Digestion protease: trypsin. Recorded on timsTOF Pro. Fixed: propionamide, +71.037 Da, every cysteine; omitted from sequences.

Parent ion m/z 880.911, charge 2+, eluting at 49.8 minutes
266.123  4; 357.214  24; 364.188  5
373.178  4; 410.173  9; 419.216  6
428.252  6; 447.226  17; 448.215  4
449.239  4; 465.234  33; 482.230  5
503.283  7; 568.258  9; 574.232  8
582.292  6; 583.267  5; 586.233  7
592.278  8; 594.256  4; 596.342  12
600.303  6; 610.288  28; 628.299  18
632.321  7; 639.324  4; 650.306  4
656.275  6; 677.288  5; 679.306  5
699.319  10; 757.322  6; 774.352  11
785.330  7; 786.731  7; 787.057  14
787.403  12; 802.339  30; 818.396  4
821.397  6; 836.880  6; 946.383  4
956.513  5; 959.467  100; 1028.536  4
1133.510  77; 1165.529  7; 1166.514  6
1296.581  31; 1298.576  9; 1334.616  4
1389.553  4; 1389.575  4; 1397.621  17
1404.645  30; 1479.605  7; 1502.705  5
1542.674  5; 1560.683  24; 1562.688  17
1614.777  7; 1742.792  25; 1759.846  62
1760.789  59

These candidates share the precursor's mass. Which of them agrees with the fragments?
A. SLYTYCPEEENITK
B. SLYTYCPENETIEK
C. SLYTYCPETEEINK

Option C: SLYTYCPETEEINK. The counts of b and y ions that match are 10 for A, 10 for B and 12 for C.

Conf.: very strong, 99%
Annotation: 357.214 y3-NH3, 364.188 b3, 447.226 b4-H2O, 465.234 b4, 503.283 y4, 586.233 internal PETEE, 600.303 a5, 610.288 b5-H2O, 628.299 b5, 632.321 y5, 699.319 y11^2, 774.352 a6, 802.339 b6, 959.467 y8, 1133.510 y9, 1296.581 y10, 1397.621 y11, 1542.674 y12-H2O, 1560.683 y12